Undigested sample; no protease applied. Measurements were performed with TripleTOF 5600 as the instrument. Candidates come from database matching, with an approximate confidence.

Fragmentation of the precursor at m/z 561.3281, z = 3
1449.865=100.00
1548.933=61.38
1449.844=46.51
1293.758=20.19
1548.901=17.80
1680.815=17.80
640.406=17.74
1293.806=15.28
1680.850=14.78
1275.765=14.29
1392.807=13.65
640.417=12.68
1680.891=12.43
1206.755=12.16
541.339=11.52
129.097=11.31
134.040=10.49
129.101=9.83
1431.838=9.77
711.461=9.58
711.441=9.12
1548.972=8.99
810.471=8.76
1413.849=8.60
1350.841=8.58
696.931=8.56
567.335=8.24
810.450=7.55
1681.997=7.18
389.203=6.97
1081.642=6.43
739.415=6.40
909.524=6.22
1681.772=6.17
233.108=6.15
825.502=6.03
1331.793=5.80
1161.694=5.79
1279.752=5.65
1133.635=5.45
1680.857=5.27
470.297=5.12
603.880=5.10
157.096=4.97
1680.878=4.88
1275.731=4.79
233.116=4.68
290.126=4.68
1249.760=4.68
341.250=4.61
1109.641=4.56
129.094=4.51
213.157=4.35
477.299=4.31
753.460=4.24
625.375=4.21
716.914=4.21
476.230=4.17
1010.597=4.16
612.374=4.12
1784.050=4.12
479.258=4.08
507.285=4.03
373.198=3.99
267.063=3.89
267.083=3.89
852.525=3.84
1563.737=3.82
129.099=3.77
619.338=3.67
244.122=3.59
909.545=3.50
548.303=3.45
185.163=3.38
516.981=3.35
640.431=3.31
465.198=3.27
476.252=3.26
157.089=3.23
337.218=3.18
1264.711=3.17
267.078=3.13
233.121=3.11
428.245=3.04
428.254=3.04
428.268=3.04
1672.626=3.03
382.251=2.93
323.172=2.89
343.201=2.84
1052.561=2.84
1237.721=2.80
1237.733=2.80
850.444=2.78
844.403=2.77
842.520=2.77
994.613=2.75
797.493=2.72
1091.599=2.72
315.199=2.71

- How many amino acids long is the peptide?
  Residue count: 17.

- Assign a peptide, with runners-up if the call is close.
  VLKEAVANKGPVSVGVD - 99%

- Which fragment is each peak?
  y1 (134.040), a2 (185.163), b2 (213.157), y2 (233.116), y3 (290.126), b3 (341.250), VSVG internal (343.201), KGPV internal (382.251), y4 (389.203), KEAV internal (428.254), b4 (470.297), y5 (476.230), b9^2+ (477.299), b5 (541.339), b12^2+ (603.880), b6 (640.406), b14^2+ (696.931), b7 (711.441), b15-NH3^2+ (716.914), a8 (797.493), b8 (825.502), b10 (1010.597), b12 (1206.755), b13-H2O (1275.731), b13 (1293.758), b14 (1392.807), b15-H2O (1431.838), b15 (1449.844), b16 (1548.901)

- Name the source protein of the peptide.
  Cathepsin S (CTSS, P25774), residues 237 to 253.

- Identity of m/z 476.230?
  m/z 476.230 is y5: the last 5 residues (SVGVD), charge 1+.

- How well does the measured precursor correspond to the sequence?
  Error in ppm: +12.7 (calculated m/z 561.3210).